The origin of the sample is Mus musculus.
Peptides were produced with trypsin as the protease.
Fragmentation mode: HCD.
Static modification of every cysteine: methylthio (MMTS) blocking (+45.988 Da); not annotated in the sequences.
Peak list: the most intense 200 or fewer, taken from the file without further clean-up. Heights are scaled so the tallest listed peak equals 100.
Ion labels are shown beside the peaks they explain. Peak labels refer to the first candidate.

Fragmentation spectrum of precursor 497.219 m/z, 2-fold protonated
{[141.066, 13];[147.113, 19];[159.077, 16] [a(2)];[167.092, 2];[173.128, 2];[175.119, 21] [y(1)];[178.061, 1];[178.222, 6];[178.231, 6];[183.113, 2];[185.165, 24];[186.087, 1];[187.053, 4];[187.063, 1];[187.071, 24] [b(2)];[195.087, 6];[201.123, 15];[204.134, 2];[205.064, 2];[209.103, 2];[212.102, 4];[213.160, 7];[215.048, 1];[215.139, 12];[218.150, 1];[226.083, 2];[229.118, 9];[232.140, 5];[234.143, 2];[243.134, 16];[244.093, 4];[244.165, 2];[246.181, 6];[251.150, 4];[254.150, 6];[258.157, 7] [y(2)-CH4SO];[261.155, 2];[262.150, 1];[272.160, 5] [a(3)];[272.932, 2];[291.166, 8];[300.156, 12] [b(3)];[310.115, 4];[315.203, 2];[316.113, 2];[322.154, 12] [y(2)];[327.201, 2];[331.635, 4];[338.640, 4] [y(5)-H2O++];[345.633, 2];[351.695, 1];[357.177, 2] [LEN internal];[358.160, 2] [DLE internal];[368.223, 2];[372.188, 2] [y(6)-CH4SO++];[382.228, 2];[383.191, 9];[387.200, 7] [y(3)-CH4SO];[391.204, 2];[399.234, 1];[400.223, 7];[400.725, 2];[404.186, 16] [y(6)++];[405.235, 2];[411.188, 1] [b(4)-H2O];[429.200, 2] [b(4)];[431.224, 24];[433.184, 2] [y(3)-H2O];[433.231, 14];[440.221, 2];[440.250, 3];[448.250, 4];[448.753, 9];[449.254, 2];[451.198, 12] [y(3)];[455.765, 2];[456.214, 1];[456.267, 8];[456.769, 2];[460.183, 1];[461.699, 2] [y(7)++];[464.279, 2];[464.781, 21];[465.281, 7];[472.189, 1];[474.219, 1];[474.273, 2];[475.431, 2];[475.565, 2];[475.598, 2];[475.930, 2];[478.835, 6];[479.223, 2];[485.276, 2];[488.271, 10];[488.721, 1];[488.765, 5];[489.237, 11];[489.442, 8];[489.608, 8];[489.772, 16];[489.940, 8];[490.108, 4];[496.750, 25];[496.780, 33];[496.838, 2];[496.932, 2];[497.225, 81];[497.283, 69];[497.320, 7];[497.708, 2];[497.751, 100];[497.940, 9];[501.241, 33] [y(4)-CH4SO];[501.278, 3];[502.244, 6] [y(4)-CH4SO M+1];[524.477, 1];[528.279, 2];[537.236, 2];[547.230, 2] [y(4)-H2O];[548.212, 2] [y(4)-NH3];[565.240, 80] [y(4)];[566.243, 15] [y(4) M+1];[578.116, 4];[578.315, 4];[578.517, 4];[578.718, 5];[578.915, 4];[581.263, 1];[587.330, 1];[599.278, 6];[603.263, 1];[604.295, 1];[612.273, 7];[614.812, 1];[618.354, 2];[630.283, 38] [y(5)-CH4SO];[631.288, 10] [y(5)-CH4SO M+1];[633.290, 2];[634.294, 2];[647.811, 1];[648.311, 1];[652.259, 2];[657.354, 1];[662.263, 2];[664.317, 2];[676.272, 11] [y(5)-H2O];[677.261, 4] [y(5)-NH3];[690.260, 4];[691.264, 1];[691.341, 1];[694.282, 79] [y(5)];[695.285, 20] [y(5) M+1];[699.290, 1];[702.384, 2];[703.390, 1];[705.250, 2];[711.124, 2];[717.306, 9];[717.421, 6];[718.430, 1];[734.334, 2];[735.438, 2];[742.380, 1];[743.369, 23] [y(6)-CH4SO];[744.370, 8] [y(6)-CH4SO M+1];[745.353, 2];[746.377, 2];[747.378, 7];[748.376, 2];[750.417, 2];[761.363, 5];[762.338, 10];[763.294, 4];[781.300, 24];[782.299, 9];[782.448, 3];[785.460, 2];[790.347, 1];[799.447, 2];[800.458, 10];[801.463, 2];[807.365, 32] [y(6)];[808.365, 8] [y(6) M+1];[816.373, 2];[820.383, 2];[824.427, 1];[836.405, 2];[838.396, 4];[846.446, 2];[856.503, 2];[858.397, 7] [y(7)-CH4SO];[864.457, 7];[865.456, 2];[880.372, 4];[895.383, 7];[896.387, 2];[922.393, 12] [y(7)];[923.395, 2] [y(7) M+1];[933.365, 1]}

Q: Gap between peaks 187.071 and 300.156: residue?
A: The residue matching the gap of 113.085 is leucine or isoleucine (L/I), residue mass 113.084.

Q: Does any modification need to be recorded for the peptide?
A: Yes; oxidation on M7.

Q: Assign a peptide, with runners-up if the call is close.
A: ADLENEM(ox)R
Chance of being right: 0.99
Other contenders: none

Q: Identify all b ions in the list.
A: b2, b3 and b4.